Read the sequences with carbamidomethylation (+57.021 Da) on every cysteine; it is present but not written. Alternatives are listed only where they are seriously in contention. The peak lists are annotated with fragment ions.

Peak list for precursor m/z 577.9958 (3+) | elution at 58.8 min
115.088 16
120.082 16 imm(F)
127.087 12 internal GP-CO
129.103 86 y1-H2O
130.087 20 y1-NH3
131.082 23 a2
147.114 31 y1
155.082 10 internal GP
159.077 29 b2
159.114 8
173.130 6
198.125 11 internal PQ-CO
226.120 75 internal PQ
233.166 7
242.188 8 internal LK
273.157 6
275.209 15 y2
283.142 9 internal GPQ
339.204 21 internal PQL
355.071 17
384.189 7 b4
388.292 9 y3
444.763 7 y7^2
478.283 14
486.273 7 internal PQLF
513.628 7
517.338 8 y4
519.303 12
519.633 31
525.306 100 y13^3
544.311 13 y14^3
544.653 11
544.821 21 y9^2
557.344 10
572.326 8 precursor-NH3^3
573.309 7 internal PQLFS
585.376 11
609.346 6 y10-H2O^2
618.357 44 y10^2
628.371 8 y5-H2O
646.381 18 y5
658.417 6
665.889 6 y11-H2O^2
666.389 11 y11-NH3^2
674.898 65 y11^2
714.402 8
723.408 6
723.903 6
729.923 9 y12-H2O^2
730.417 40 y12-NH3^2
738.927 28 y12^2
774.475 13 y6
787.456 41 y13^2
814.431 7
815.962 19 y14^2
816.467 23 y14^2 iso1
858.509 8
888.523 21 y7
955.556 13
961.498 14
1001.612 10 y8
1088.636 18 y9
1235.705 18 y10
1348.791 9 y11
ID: TGPQLFSLNKEELKK
Match confidence: 99%
Modified residues: none
Molecular formula: C78H130N20O24
Calculated monoisotopic mass: 1730.9567 Da
Explained intensity: 81%
Bond coverage: 14 of 14
Protein: Epidermal growth factor receptor kinase substrate 8-like protein 2 (EPS8L2, Q9H6S3)
Position in protein: 654-668
Species: Homo sapiens
Neutral mass: 1730.966 Da
Stretches of unproven order: none

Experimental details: The specimen is from Homo sapiens. Peptides were fragmented with HCD.